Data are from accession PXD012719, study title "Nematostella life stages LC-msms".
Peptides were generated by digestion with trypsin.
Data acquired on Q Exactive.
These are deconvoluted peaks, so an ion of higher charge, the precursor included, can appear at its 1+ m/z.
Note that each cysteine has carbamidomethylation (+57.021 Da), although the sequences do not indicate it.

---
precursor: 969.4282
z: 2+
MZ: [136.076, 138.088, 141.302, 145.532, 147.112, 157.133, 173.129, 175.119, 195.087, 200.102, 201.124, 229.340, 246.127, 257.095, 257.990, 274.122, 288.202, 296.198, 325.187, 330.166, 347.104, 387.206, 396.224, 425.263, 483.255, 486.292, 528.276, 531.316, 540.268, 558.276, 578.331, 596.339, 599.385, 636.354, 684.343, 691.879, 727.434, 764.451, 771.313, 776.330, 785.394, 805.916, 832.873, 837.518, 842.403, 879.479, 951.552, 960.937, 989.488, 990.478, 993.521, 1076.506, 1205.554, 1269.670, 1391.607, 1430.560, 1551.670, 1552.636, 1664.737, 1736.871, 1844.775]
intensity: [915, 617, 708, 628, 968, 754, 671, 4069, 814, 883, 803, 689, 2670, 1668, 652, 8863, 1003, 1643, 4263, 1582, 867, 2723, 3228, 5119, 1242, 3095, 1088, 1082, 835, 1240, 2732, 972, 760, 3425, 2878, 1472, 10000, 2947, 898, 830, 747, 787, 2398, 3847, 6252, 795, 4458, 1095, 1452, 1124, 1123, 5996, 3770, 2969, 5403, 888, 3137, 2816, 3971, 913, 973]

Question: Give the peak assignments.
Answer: 175.119 (y1+); 288.202 (y2+); 425.263 (y3+); 684.343 (y6+); 785.394 (y7+); 842.403 (y8+); 989.488 (y9+); 1076.506 (y10+); 1205.554 (y11+); 1391.607 (y13+); 1551.670 (y14+); 776.330 (y14++); 1664.737 (y15+); 832.873 (y15++); 274.122 (b2+); 387.206 (b3+); 246.127 (a2+); 347.104 (internal CGE)

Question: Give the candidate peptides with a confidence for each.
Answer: LCLCGEESFGTGSDHIR 0.99

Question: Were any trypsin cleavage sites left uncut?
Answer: None present.

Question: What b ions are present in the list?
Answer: b2 and b3.

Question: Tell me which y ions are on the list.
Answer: y1, y2, y3, y6, y7, y8, y9, y10, y11, y13, y14 and y15.